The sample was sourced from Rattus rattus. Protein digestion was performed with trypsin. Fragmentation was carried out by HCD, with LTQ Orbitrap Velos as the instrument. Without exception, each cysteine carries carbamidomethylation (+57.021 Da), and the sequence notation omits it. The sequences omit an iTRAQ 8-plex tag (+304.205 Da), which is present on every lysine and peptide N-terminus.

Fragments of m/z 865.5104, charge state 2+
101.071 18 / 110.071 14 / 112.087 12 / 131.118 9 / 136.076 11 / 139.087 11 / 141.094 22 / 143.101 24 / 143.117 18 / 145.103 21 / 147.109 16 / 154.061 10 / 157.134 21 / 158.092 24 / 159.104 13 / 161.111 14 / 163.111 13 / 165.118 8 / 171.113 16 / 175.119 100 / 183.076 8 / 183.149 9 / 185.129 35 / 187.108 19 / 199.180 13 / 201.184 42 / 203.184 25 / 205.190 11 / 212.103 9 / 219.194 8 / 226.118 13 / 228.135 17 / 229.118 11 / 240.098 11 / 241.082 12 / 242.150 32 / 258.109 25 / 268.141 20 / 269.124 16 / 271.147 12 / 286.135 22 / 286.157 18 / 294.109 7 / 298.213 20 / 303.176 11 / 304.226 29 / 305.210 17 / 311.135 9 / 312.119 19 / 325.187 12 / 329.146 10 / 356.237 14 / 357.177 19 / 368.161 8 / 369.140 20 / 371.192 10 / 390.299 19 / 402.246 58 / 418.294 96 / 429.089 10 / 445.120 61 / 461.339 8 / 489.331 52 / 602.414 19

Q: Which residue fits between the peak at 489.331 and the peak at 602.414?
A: With a residue mass of 113.084, leucine or isoleucine (L/I) matches the gap of 113.083.

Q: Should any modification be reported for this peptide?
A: No modifications to list.

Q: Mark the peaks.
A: y1 at 175.12 | b1 at 418.29 | y3 at 402.25 | b2 at 489.33 | internal-AGL at 242.15 | internal-EAG at 258.11 | y1-NH3 at 158.09 | internal-GLD at 286.14 | internal-ALL at 298.21 | b3 at 602.41 | internal-AGLD at 357.18 | a1 at 390.30 | immonium Q at 101.07 | cleaved tag at 305.21 | immonium R-NH3 at 112.09 | y2 at 303.18 | internal-EAG-H2O at 240.10 | y7-NH3(2+) at 371.19 | internal-QEA at 329.15 | internal-QEA-H2O at 311.14 | a2 at 461.34

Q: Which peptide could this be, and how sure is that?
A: LALLQEAGLDVQR
Confidence in the match: 0.99
Alternatives: n/a

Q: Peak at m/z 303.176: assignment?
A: The ion observed at m/z 303.176 is y2. It represents the last 2 residues (QR), charge 1+.